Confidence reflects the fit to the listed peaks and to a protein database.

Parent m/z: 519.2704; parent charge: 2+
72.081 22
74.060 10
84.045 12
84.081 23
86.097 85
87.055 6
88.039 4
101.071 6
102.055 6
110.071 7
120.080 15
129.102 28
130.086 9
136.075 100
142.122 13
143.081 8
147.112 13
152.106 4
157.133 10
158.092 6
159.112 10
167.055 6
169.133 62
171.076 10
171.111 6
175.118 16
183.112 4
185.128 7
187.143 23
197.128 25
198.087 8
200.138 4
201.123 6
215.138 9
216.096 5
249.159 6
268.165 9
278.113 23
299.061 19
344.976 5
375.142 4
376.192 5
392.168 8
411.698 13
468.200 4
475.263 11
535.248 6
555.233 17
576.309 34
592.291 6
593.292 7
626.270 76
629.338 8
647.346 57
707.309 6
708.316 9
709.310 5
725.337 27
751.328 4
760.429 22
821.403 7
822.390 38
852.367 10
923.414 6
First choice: GGYLATVNSR
Assignment confidence: very strong
Could also be: none close
Modifications: none
Molecular formula: C44H72N14O15
Calculated monoisotopic mass: 1036.5302 Da
Matched intensity: 39%
Backbone bonds with an ion: 6 of 9
Protein match: MRC (MEDL_36168, A0A8S3SR80)
Position in protein: 91-100
Residues whose order the peaks leave open: G1-Y3, N8-S9
Assignments:
y_1 175.118
y_3 376.192
y_4 475.263
y_5 576.309
y_6 647.346
y_7 760.429
b_3 278.113
y_1-NH3 158.092
y_6-H2O 629.338
a_2 87.055
immonium V 72.081
immonium T 74.060
immonium L/I 86.097
immonium Y 136.075

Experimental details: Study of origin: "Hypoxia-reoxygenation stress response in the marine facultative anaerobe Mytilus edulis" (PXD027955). Sample species: Mytilus edulis. Recorded for this sample: material: digestive gland mitochondria; extract: phosphoprotein enrichment; treatment: hypoxia-reoxygenation (10 min anoxia, 15 min reoxygenation). Digestion was done with trypsin. Spectra were acquired on Q Exactive.